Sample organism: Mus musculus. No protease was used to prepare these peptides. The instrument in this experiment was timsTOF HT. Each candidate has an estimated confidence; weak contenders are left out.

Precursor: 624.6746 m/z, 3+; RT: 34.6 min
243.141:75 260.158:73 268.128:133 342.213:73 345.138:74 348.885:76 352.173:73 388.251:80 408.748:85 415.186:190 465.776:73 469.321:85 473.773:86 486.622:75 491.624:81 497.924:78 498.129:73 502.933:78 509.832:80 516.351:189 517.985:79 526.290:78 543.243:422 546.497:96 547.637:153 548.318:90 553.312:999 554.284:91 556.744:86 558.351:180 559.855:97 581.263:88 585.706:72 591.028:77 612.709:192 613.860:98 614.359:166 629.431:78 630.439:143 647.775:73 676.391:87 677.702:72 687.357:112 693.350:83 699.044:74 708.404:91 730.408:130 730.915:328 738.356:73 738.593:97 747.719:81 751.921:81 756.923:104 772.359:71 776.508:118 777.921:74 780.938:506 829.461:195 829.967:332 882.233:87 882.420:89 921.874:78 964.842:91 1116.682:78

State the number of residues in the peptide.
Number of residues: 16.

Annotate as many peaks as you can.
260.158 (y2 +LQ); 388.251 (y3 +K); 516.351 (y4 +K); 629.431 (y5 +L); 776.508 (y6 +F); 558.351 (y9^2+ +PEL); 730.408 (y12^2+ +SEQ); 780.938 (y13^2+ +T); 829.461 (y14^2+ +P); 553.312 (y14^3+); 613.860 (y10-17^2+); 829.967 (y14^2+ isotope)

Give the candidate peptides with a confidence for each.
1. DVPTSEQPELFLKKLQ 0.99